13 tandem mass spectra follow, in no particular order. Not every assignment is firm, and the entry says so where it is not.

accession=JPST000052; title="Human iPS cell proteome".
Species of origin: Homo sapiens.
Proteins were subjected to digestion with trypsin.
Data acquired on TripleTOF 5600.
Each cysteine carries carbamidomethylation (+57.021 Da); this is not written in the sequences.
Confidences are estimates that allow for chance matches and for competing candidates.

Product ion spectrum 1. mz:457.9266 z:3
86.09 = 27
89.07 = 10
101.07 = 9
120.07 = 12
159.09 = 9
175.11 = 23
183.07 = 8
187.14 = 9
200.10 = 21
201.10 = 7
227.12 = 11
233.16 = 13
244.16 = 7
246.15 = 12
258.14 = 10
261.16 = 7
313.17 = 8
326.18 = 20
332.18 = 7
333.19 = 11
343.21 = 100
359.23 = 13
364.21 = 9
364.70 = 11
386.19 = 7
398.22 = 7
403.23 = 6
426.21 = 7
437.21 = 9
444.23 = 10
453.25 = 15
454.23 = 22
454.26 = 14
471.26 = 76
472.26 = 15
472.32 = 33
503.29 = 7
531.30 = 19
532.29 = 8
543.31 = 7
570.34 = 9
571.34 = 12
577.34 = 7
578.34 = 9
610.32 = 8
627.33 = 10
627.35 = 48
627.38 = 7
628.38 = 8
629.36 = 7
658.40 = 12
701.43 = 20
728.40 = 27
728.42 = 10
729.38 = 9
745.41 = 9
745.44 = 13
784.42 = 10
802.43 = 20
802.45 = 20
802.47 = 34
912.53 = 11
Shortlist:
1. AQLFALTGVQPAR (prob. 99%)
Cleavages seen: 8 of 12 | From protein: Ubiquitin carboxyl-terminal hydrolase 14 (USP14, P54578) | Location: 31-43 | Precursor neutral mass: 1370.758 Da | Order not fixed by the main ion series: A1-F4, A12-R13
Peaks accounted for:
y3	343.21
y4	471.26
y6	627.35
y7	728.40
y4-NH3	454.23
b8	802.45
y3-NH3	326.18
b5	531.30
y2	246.15
y9	912.53
y5	570.34
y11-NH3++	578.34
b7	745.41
y6-NH3	610.32
internal LF	261.16

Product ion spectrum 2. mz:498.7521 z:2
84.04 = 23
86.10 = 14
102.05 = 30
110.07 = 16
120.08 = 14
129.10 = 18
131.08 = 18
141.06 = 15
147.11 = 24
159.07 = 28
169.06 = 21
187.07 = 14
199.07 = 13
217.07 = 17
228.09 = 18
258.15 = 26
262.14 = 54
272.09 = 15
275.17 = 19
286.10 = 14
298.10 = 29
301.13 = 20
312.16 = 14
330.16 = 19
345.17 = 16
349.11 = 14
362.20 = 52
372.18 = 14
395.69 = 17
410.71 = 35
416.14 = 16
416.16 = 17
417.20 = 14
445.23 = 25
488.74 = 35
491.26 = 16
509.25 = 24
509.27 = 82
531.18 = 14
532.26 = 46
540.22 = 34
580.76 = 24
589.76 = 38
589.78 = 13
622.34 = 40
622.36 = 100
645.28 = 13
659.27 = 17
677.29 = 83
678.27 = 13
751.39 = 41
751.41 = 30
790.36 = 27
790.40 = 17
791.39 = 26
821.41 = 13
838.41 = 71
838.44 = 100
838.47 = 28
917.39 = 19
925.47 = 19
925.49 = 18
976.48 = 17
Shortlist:
1. ASSELFSQK (prob. 99%)
Cleavages seen: 8 of 8 | From protein: Hydroxymethylglutaryl-CoA synthase, cytoplasmic (HMGCS1, Q01581) | Location: 322-330 | Precursor neutral mass: 995.490 Da | Order not fixed by the main ion series: none
Peaks accounted for:
y7	838.44
y5	622.36
y4	509.27
y3	362.20
y6	751.39
y7-H2O++	410.71
b2	159.07
y2-NH3	258.15
y1	147.11
E-H2O immonium	84.04
y8	925.47
y2	275.17
a2	131.08
y3-NH3	345.17
y4-H2O	491.26
L/I immonium	86.10
F immonium	120.08
y7-NH3	821.41

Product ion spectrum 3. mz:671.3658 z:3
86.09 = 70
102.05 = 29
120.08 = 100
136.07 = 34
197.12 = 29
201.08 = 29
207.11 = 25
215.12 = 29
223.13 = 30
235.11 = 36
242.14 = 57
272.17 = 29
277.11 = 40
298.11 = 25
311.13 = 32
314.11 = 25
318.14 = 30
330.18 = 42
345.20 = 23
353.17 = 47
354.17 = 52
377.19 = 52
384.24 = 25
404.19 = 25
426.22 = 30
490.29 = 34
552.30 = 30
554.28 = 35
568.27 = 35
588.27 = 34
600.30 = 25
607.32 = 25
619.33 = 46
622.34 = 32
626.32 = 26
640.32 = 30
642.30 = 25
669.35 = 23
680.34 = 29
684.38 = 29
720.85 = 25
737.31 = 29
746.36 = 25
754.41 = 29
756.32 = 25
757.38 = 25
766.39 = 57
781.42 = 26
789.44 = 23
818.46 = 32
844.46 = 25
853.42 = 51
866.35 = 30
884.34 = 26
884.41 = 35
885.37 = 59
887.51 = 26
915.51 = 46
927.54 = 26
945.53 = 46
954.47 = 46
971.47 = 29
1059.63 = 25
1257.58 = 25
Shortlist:
1. GTLQIHPVVITSFEIAMR (prob. 90%)
Cleavages seen: 7 of 17 | From protein: Lymphoid-specific helicase (HELLS, Q9NRZ9) | Location: 321-338 | Precursor neutral mass: 2011.076 Da | Order not fixed by the main ion series: G1-L3, Q4-I10, A16-R18
Peaks accounted for:
L/I immonium	86.09
y6	766.39
y7	853.42
y8	954.47
y5	619.33
y4	490.29
b15++	818.46
b3	272.17
b9-H2O	927.54

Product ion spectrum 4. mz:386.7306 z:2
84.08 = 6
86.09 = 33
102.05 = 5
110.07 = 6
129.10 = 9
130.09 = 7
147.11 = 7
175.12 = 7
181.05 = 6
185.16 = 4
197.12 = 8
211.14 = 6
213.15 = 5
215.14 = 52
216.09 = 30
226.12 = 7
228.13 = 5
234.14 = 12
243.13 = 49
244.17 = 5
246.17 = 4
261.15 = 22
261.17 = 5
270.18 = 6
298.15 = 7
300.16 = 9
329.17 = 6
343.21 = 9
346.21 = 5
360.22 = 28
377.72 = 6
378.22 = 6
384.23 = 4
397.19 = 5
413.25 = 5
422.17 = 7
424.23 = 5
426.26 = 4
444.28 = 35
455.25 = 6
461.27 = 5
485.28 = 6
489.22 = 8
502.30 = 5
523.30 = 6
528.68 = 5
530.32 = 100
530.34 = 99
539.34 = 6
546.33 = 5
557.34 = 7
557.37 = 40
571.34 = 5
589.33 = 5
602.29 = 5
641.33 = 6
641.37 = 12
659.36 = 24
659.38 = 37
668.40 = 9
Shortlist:
1. LEGIVNK (prob. 30%)
Precursor neutral mass: 771.447 Da
Peaks accounted for:
y5	530.34
a2	215.14
b2	243.13
y6	659.38
L/I immonium	86.09
y3	360.22
y2	261.15
y6-H2O	641.37
b3	300.16
internal GIV	270.18
p-NH3++	378.22
K-NH3 immonium	84.08
b4	413.25
internal GIVN	384.23

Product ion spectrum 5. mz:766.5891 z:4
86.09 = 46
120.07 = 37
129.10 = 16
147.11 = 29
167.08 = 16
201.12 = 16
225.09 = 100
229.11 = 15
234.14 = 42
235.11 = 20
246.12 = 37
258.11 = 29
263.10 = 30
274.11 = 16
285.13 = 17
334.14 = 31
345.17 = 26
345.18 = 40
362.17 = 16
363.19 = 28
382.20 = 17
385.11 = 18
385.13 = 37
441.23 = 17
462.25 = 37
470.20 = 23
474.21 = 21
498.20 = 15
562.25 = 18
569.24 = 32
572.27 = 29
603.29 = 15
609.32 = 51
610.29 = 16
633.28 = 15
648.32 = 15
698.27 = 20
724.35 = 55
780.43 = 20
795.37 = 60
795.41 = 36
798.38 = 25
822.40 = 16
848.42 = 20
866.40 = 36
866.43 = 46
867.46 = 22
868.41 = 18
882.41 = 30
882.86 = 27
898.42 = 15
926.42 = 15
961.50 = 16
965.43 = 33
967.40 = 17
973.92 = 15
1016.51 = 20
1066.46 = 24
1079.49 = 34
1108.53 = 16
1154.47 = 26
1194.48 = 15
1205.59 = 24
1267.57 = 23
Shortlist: unknown
Precursor neutral mass: 3062.327 Da

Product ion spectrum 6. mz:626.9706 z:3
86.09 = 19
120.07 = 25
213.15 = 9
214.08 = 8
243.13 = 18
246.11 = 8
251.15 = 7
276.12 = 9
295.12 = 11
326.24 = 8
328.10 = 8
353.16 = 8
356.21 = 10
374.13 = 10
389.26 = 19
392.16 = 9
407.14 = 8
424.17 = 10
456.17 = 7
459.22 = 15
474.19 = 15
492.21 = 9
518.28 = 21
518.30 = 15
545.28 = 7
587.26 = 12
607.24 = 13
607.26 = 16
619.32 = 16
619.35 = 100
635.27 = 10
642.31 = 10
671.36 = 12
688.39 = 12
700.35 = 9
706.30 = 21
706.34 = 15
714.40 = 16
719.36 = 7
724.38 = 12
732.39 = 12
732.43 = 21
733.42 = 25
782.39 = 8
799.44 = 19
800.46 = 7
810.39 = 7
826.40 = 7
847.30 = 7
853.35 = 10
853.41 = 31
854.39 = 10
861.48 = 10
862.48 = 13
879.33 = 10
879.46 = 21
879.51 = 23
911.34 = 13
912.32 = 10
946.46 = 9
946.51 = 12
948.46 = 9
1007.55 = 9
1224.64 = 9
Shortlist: unknown
Precursor neutral mass: 1877.890 Da

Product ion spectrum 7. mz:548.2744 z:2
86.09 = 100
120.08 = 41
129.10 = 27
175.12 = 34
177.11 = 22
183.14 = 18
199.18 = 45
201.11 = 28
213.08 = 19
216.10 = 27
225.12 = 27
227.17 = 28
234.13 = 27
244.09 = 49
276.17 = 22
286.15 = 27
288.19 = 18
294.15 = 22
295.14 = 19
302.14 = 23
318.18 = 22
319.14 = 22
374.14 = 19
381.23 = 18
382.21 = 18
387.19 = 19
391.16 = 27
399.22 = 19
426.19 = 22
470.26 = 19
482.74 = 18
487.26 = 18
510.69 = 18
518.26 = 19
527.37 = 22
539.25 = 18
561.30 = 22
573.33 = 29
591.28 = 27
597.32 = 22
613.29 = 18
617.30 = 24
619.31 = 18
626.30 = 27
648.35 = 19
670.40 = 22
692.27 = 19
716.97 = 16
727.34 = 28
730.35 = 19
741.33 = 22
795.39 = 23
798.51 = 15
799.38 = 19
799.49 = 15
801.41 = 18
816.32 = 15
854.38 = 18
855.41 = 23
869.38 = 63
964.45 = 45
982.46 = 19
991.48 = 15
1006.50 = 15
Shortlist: none found
Precursor neutral mass: 1094.534 Da

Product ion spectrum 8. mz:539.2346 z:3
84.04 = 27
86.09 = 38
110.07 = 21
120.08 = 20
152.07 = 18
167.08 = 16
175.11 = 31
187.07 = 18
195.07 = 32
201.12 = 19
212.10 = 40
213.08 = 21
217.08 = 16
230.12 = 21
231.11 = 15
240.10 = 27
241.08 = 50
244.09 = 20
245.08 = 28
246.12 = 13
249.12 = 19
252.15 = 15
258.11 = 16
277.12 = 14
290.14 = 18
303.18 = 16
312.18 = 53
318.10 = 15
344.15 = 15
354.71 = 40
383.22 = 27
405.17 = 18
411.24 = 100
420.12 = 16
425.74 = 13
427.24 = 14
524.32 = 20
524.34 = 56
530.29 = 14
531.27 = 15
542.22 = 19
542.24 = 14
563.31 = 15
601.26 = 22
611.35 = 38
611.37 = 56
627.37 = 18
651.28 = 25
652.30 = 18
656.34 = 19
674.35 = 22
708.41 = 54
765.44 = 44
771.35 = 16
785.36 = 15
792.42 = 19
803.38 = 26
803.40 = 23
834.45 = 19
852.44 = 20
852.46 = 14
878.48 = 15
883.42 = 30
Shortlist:
1. ADGATSDDLDLHDDR (prob. 65%)
Precursor neutral mass: 1614.682 Da
Peaks accounted for:
L/I immonium	86.09
y7	883.42
y11++	651.28
b3	244.09
b2	187.07
y2	290.14
y3	405.17
y4	542.24

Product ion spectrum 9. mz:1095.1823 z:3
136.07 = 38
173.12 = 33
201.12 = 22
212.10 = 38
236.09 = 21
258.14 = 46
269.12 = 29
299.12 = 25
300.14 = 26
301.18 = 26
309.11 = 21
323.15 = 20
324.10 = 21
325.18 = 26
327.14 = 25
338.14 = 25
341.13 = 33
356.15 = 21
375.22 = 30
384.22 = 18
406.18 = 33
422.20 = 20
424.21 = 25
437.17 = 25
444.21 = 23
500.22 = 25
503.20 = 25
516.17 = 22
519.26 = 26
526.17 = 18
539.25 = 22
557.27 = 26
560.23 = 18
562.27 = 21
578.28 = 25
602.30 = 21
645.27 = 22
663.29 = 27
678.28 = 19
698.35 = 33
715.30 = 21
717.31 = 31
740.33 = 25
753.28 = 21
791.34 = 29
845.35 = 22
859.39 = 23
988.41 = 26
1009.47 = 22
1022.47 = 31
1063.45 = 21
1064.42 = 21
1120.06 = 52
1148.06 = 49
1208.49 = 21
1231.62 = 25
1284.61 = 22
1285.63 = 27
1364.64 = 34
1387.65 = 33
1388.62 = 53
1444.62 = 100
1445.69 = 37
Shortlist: no reliable match
Precursor neutral mass: 3282.525 Da

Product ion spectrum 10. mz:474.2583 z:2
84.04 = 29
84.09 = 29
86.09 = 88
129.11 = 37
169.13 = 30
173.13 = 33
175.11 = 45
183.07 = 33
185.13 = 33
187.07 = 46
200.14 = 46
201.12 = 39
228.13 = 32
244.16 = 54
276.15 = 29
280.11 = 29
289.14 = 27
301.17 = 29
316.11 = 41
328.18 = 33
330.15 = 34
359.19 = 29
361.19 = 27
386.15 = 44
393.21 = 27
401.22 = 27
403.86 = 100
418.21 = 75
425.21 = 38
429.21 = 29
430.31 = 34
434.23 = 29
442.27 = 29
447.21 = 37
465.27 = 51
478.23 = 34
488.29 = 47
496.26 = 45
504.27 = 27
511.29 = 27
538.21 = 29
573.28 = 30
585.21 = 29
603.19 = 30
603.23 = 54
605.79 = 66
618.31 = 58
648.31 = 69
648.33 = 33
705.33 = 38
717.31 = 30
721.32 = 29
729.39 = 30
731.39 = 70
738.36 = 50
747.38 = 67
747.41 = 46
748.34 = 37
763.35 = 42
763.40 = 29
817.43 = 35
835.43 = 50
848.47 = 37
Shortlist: no confident match
Precursor neutral mass: 946.502 Da

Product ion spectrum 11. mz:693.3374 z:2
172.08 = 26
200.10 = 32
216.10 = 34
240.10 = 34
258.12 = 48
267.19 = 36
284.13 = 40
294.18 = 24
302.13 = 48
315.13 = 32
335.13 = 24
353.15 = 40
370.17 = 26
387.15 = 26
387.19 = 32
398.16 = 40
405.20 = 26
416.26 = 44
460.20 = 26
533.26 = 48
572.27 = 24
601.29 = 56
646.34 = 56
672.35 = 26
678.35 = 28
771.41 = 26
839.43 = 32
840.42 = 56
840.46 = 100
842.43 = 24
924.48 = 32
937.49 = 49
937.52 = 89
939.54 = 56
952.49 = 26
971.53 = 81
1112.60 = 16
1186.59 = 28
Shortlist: unknown
Precursor neutral mass: 1384.660 Da

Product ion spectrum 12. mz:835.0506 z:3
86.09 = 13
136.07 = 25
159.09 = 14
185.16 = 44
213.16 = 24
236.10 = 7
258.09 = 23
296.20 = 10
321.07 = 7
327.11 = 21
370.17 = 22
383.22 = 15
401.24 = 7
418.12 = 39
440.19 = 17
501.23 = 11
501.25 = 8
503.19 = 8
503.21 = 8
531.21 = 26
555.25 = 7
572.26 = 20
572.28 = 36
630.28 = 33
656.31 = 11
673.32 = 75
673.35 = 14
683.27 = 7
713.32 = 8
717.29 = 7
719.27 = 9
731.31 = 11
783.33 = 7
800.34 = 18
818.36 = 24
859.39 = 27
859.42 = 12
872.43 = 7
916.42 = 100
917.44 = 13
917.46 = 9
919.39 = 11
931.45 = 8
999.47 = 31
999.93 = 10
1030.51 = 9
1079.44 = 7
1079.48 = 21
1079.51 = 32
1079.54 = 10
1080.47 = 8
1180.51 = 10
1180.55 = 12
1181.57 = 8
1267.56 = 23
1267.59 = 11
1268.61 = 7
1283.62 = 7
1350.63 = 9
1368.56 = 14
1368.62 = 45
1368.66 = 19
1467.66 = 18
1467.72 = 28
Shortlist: unknown
Precursor neutral mass: 2502.130 Da

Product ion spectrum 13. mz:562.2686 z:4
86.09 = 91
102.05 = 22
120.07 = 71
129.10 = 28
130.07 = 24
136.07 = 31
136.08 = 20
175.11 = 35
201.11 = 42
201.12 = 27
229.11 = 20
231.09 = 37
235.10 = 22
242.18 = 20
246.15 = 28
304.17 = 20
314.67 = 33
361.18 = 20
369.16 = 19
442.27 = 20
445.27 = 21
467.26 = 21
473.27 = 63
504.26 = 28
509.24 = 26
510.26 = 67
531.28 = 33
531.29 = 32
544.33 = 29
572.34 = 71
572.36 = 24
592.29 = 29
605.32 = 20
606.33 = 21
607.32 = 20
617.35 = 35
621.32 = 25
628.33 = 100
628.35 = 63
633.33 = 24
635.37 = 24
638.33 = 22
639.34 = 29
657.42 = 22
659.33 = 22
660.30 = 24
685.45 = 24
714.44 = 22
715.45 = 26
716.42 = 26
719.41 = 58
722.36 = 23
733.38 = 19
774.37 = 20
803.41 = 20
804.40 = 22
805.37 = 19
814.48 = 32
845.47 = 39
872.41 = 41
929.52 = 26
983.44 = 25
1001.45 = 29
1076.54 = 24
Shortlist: unidentified
Precursor neutral mass: 2245.045 Da